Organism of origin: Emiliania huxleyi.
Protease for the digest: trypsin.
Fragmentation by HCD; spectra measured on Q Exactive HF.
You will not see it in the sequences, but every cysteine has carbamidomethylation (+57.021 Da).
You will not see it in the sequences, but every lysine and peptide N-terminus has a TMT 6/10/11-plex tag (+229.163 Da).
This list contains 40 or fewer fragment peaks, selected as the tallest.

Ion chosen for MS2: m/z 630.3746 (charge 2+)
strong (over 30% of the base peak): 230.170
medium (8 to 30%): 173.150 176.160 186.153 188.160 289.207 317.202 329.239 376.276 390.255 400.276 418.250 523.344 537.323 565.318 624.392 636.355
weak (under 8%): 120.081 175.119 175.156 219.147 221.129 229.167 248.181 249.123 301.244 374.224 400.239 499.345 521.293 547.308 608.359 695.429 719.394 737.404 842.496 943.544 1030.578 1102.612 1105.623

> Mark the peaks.
376.276	y(1)
523.344	y(2)
624.392	y(3)
695.429	y(4)
842.496	y(5)
943.544	y(6)
317.202	b(1)
418.250	b(2)
565.318	b(3)
636.355	b(4)
737.404	b(5)
400.239	b(2)-H2O
547.308	b(3)-H2O
719.394	b(5)-H2O
289.207	a(1)
390.255	a(2)
537.323	a(3)
608.359	a(4)
221.129	internal-TF-CO
249.123	internal-TF
120.081	imm(F)
230.170	intact tag

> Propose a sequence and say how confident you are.
STFATFK (high, 99%)

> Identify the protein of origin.
Peptidyl-prolyl cis-trans isomerase (EHUX00137_LOCUS7858, A0A6V2N1A6), residues 42 to 48; number of other genes with the same peptide: 1.

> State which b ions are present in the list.
b1, b2, b3, b4 and b5.

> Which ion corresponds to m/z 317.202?
The ion b(1) accounts for m/z 317.202: the first residue (S), charge 1+.

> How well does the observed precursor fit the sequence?
theoretical_mz=630.3736; error=+1.5 ppm.